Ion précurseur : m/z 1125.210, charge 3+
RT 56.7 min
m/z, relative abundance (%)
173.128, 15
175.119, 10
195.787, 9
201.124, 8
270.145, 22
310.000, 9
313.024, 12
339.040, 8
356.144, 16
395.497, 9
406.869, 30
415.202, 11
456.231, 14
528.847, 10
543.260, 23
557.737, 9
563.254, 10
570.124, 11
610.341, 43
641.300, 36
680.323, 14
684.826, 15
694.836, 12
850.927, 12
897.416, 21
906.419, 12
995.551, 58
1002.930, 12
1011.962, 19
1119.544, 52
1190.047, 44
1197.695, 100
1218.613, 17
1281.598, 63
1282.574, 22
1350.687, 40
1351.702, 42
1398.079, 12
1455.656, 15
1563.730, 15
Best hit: ARPTILSSGLPEEPDQNLSSPEEVFHSGHSR - good
Calculated monoisotopic mass: 3372.6335 Da; Protein match: Early estrogen-induced gene 1 protein (EEIG1, Q5T9C2); Species: Homo sapiens; Precursor neutral mass: 3372.608 Da; Residues whose order the peaks leave open: A1-E13, P14-L18, P21-F25, G28-S30
Marked peaks: y1 at 175.119 | y4 at 456.231 | y5 at 543.260 | y6 at 680.323 | y11 at 1281.598 | y11 2+ at 641.300 | y12 2+ at 684.826 | y13 at 1455.656 | y18 2+ at 1011.962 | b13 at 1351.702 | y16-NH3 2+ at 897.416 | precursor-NH3 3+ at 1119.544 | int PEE at 356.144

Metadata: Taxon: Homo sapiens. Cleavage enzyme: trypsin. The technique used to fragment the peptides was HCD.